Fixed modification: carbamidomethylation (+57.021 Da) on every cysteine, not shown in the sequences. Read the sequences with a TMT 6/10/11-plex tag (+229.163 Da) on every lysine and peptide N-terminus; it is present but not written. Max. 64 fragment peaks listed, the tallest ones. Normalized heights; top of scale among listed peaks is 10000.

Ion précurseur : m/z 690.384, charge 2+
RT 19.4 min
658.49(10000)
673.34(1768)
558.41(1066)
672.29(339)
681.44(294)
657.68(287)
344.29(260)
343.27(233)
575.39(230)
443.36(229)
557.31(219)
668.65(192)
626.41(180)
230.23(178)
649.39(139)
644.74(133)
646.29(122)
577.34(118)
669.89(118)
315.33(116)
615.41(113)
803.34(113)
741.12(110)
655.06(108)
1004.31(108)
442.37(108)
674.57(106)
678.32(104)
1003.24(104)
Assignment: M(+15.99)AEVEAQK
Confidence in the match: leaning
Also possible: EMSIDQAK (doubtful)
Measured neutral mass: 1378.753 Da
Peak identities for the first candidate:
658.49(10000) (b_4-H2O)
673.34(1768) (?)
558.41(1066) (y_3-NH3)
672.29(339) (?)
681.44(294) (parent-H2O²⁺)
657.68(287) (?)
344.29(260) (?)
343.27(233) (?)
575.39(230) (y_3)
443.36(229) (?)
557.31(219) (y_3-H2O)
668.65(192) (?)
626.41(180) (?)
230.23(178) (?)
649.39(139) (?)
644.74(133) (?)
646.29(122) (?)
577.34(118) (?)
669.89(118) (?)
315.33(116) (?)
615.41(113) (?)
803.34(113) (?)
741.12(110) (?)
655.06(108) (?)
1004.31(108) (?)
442.37(108) (?)
674.57(106) (?)
678.32(104) (?)
1003.24(104) (?)

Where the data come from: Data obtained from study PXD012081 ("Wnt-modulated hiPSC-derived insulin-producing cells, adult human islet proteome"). Sample origin: Homo sapiens. Sample conditions: run type: fraction series; material: hiPSC-derived pancreatic endocrine cells and adult pancreatic islets (mixed in TMT pool); extract: basic pH reversed-phase peptide fraction. The protease used was trypsin. The fragmentation method was CID, and the measurements were made on Orbitrap Fusion. Fragments were measured at unit resolution, so match them within 0.5 m/z.